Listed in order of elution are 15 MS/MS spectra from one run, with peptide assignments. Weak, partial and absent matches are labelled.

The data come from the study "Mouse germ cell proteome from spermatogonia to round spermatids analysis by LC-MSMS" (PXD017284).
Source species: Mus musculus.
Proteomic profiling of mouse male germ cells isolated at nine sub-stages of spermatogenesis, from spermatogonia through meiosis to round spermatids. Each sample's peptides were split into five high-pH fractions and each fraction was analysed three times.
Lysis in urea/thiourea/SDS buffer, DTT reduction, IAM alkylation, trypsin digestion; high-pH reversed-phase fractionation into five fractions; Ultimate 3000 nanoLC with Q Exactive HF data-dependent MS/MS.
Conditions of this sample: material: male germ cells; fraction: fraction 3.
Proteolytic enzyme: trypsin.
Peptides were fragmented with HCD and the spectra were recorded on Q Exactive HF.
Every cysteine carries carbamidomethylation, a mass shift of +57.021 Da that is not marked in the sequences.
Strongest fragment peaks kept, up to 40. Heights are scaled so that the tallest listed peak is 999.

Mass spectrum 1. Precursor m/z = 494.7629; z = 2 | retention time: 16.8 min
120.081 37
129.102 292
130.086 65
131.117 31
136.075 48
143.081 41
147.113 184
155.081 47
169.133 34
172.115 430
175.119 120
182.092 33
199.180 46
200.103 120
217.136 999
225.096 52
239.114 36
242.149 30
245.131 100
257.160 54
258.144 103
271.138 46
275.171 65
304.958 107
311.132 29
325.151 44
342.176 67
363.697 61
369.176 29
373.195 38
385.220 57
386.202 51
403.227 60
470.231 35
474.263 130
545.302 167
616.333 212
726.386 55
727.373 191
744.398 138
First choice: MIQAAAQQK (confidence 0.99)
Annotated peaks: y1 = 147.113 | y2 = 275.171 | y3 = 403.227 | y4 = 474.263 | y5 = 545.302 | y6 = 616.333 | y7 = 744.398 | b2 = 245.131 | y1-H2O = 129.102 | y1-NH3 = 130.086 | y2-H2O = 257.160 | y2-NH3 = 258.144 | y3-H2O = 385.220 | y3-NH3 = 386.202 | y7-NH3 = 727.373 | a2 = 217.136 | internal-AA = 143.081 | internal-QA = 200.103 | internal-IQ = 242.149 | internal-QAA = 271.138 | internal-QAAA = 342.176

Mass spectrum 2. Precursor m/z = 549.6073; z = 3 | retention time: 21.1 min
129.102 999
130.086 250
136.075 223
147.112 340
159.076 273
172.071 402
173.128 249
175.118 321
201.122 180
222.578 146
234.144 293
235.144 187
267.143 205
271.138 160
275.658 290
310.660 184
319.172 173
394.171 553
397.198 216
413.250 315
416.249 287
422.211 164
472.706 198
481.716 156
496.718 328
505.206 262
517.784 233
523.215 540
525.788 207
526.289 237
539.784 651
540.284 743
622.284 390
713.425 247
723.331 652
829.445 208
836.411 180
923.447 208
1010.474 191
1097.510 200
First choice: KGGGLHSSSLTVECSK (confidence 0.99)
Annotated peaks: y1 = 147.112 | y2 = 234.144 | y3 = 394.171 | y4 = 523.215 | y5 = 622.284 | y6 = 723.331 | y7 = 836.411 | y8 = 923.447 | y9 = 1010.474 | y10 = 1097.510 | b5 = 413.250 | b6++ = 275.658 | b7++ = 319.172 | y1-H2O = 129.102 | y1-NH3 = 130.086 | y4-H2O = 505.206 | b6-NH3++ = 267.143 | b7-NH3++ = 310.660 | b9-H2O++ = 397.198 | internal-GGG = 172.071 | internal-SL-CO = 173.128 | internal-SL = 201.122

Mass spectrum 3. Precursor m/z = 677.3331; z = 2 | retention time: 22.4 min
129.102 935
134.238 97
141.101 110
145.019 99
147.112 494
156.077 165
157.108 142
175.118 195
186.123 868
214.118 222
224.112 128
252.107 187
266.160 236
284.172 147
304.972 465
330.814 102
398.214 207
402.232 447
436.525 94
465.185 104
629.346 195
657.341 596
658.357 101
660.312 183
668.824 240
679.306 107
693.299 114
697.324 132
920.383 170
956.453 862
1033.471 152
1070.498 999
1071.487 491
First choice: RWNSLPSDNHK (confidence 0.90)
Annotated peaks: y1 = 147.112 | y2 = 284.172 | y3 = 398.214 | y6 = 697.324 | b5 = 657.341 | b8 = 956.453 | b9 = 1070.498 | y1-H2O = 129.102 | y2-H2O = 266.160 | y6-H2O = 679.306 | a5 = 629.346 | precursor-NH3++ = 668.824

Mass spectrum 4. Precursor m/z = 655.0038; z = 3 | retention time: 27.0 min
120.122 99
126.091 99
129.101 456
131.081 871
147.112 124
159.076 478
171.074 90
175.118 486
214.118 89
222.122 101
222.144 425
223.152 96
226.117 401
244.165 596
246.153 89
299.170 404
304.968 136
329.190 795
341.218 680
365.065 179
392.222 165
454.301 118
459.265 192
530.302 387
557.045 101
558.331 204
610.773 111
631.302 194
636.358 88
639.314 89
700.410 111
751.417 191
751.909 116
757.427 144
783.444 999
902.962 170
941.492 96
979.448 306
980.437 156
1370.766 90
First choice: SATSDIRPGHSAPQVVQGR (confidence 0.90)
Annotated peaks: y1 = 175.118 | y4 = 459.265 | y5 = 558.331 | y7 = 783.444 | y7++ = 392.222 | y14++ = 751.417 | y17++ = 902.962 | b2 = 159.076 | b13++ = 639.314 | a2 = 131.081

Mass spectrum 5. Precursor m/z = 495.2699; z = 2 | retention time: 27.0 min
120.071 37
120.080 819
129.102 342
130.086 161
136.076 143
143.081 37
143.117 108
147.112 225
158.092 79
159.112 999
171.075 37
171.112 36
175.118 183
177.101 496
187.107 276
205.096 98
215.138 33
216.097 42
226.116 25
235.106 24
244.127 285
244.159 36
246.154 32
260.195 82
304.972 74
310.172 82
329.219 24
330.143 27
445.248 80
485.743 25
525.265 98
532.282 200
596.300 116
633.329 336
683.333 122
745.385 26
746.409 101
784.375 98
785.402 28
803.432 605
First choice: SVGLTSGVNR (confidence 0.99)
Annotated peaks: y1 = 175.118 | y4 = 445.248 | y5 = 532.282 | y6 = 633.329 | y7 = 746.409 | y8 = 803.432 | b2 = 187.107 | b3 = 244.127 | y1-NH3 = 158.092 | b3-H2O = 226.116 | a2 = 159.112 | internal-GL-CO = 143.117 | internal-GL = 171.112 | internal-LT = 215.138
Probable co-eluting peptide: GFTSATNYK/2 at m/z 494.74, with y1 = 147.112 | b2 = 205.096 | y2 = 310.172 | y4 = 525.265 | y5 = 596.300 | y6 = 683.333 | y7 = 784.375

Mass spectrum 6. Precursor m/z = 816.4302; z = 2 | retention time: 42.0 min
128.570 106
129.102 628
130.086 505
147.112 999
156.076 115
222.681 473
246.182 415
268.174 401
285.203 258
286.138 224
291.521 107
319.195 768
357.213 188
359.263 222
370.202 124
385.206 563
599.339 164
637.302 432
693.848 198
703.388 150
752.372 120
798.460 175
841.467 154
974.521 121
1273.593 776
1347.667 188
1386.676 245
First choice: KRPASMAVMEGDLVK (confidence 0.90)
Annotated peaks: y1 = 147.112 | y2 = 246.182 | y3 = 359.263 | y13 = 1347.667 | y14++ = 752.372 | b2 = 285.203 | b8 = 841.467 | b12 = 1273.593 | b12++ = 637.302 | b13 = 1386.676 | b13++ = 693.848 | y1-H2O = 129.102 | y1-NH3 = 130.086 | b2-NH3 = 268.174 | internal-GDL = 286.138 | internal-GDLV = 385.206

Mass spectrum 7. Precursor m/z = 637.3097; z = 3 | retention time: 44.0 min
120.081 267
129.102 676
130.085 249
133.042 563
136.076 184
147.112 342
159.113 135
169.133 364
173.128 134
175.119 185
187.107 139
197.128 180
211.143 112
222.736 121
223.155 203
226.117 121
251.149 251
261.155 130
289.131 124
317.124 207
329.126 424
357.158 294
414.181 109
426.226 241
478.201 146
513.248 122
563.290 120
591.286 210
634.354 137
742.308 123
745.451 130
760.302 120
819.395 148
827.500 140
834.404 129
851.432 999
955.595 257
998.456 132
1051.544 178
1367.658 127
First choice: VSCPVCGVSIPENHINK (confidence 0.90)
Annotated peaks: y1 = 147.112 | y2 = 261.155 | y7 = 851.432 | y7++ = 426.226 | y9 = 1051.544 | y12 = 1367.658 | b2 = 187.107 | b7 = 760.302 | y1-H2O = 129.102 | y1-NH3 = 130.085 | y7-NH3 = 834.404 | b3-H2O = 329.126 | b7-H2O = 742.308 | a2 = 159.113 | internal-VCG = 317.124 | internal-CPV = 357.158 | internal-PVCG = 414.181 | internal-PENH = 478.201 | internal-PVCGV = 513.248 | internal-PENHI = 591.286 | immonium C(cam) = 133.042

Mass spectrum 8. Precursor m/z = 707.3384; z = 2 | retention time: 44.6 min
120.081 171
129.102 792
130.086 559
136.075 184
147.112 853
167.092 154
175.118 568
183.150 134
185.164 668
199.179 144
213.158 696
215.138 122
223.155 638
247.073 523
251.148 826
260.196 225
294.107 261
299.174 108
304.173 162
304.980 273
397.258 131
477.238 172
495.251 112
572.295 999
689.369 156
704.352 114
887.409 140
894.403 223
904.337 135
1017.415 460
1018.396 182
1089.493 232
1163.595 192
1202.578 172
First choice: MDVGHGCFIHIK (confidence 0.90)
Annotated peaks: y1 = 147.112 | y2 = 260.196 | y3 = 397.258 | b2 = 247.073 | b8 = 904.337 | b9 = 1017.415 | y1-H2O = 129.102 | y1-NH3 = 130.086 | immonium F = 120.081

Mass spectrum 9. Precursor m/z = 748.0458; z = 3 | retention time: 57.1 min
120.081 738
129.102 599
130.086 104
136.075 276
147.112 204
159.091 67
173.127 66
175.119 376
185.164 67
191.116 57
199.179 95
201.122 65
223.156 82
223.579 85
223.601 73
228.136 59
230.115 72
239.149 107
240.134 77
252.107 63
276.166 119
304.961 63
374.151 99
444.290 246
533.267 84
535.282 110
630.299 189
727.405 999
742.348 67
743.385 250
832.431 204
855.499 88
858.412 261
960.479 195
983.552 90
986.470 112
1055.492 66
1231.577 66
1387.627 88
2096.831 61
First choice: RMENVIDQCLQKPADVIGR (confidence 0.99)
Annotated peaks: y1 = 175.119 | y4 = 444.290 | y7 = 727.405 | y8 = 855.499 | y9 = 983.552 | b5 = 630.299 | b6 = 743.385 | b7 = 858.412 | b8 = 986.470 | b11 = 1387.627

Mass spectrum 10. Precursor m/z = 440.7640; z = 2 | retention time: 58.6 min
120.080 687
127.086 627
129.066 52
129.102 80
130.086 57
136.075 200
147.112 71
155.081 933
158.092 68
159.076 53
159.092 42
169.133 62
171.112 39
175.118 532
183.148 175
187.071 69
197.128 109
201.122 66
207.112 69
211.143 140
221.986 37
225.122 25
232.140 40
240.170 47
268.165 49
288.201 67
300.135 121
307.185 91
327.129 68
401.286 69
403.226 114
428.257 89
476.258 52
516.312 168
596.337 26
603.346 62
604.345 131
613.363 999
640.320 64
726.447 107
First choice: GPLPLLDR (confidence 0.99)
Annotated peaks: y1 = 175.118 | y3 = 403.226 | y4 = 516.312 | y5 = 613.363 | y5++ = 307.185 | y6 = 726.447 | b2 = 155.081 | b3 = 268.165 | y1-NH3 = 158.092 | y5-NH3 = 596.337 | a2 = 127.086 | a3 = 240.170 | internal-PL-CO = 183.148 | internal-PL = 211.143

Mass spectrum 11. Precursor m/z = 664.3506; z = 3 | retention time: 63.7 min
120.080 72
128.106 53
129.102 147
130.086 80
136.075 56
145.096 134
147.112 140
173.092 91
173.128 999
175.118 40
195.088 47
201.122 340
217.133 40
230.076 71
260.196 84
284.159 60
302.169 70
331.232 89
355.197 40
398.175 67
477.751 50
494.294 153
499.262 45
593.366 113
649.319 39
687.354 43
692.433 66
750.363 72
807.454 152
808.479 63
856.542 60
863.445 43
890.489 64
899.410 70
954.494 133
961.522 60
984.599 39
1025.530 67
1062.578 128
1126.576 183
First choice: HGHELLINTLITSGADTAK (confidence 0.90)
Annotated peaks: y1 = 147.112 | y7 = 649.319 | y8 = 750.363 | y9 = 863.445 | b2 = 195.088 | b6 = 687.354 | y1-H2O = 129.102 | y1-NH3 = 130.086 | y2-NH3 = 201.122 | y3-NH3 = 302.169 | y17-NH3++ = 890.489 | b9-H2O++ = 499.262
Probable co-eluting peptide: TVTAM(+15.99)DVVYALK/2 at m/z 663.85, with y2 = 260.196 | y3 = 331.232 | y4 = 494.294 | y5 = 593.366 | y6 = 692.433 | y8 = 954.494 | y9 = 1025.530 | y10 = 1126.576

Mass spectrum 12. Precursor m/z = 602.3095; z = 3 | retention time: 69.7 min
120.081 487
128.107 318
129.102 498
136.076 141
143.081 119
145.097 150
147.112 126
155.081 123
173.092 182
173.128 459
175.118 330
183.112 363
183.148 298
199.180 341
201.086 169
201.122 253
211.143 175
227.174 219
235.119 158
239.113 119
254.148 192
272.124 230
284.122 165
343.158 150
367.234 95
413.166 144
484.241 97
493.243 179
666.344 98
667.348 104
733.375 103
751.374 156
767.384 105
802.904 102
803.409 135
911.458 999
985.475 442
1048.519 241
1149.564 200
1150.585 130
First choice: VTAAEALTHPYFESLR (confidence 0.90)
Annotated peaks: y1 = 175.118 | y7 = 911.458 | y8 = 1048.519 | y9 = 1149.564 | y11++ = 667.348 | y13++ = 767.384 | y14++ = 802.904 | b2 = 201.122 | b2-H2O = 183.112 | b3-H2O = 254.148 | a2 = 173.128 | internal-AA = 143.081 | internal-TA-CO = 145.097 | internal-TA-H2O = 155.081 | internal-TA = 173.092 | internal-AE = 201.086 | internal-HP = 235.119 | internal-TH = 239.113 | internal-AAE = 272.124 | internal-AAEA = 343.158 | immonium F = 120.081 | immonium Y = 136.076 | y14++ isotope = 803.409

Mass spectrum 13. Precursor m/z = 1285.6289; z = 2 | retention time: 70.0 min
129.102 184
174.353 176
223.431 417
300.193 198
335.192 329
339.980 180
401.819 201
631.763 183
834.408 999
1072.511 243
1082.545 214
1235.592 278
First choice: LDSGLATTSFAASLYHTPSDTVTSK (confidence 0.60)
Annotated peaks: y3 = 335.192 | y8 = 834.408 | y10 = 1072.511 | y11 = 1235.592 | y1-H2O = 129.102

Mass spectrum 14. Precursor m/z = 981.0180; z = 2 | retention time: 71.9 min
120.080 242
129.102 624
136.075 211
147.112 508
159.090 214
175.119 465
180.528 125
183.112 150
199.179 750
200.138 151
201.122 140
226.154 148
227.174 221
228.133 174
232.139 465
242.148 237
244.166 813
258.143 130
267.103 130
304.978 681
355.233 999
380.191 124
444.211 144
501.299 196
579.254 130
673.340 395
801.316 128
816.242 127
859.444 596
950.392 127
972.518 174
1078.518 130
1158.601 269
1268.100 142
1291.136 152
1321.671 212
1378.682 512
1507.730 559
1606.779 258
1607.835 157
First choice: LIQVEGYWISVGDKEPK (confidence 0.99)
Annotated peaks: y1 = 147.112 | y2 = 244.166 | y4 = 501.299 | y6 = 673.340 | y8 = 859.444 | y9 = 972.518 | y10 = 1158.601 | y11 = 1321.671 | y12 = 1378.682 | y13 = 1507.730 | y14 = 1606.779 | b2 = 227.174 | b3 = 355.233 | y1-H2O = 129.102 | y2-H2O = 226.154 | a2 = 199.179 | internal-IS-H2O = 183.112 | internal-QV-CO = 200.138 | internal-IS = 201.122 | internal-QV = 228.133 | internal-IQ = 242.148 | internal-KE = 258.143 | immonium Y = 136.075 | immonium W = 159.090

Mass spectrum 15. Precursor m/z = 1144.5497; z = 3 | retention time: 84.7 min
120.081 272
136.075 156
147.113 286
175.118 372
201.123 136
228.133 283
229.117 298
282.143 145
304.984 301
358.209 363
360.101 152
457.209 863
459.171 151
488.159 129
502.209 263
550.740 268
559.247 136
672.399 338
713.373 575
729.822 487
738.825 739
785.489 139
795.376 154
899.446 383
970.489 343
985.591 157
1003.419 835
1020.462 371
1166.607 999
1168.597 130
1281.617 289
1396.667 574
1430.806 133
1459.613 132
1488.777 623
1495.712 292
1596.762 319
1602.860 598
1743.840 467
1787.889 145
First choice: QAGPSAHQENPMLDLVFTVDDPVAWHAMNLK (confidence 0.90)
Annotated peaks: y1 = 147.113 | y6 = 713.373 | y7 = 899.446 | y8 = 970.489 | y10 = 1166.607 | y11 = 1281.617 | y12 = 1396.667 | y13 = 1495.712 | y14 = 1596.762 | y15 = 1743.840 | b10 = 1020.462 | b11++ = 559.247 | b14++ = 738.825 | b15++ = 795.376 | b10-NH3 = 1003.419 | b10-NH3++ = 502.209 | b11-NH3++ = 550.740 | b14-NH3 = 1459.613 | b14-H2O++ = 729.822 | internal-TV = 201.123 | internal-NL = 228.133 | internal-LD = 229.117 | internal-PMLD = 457.209 | immonium F = 120.081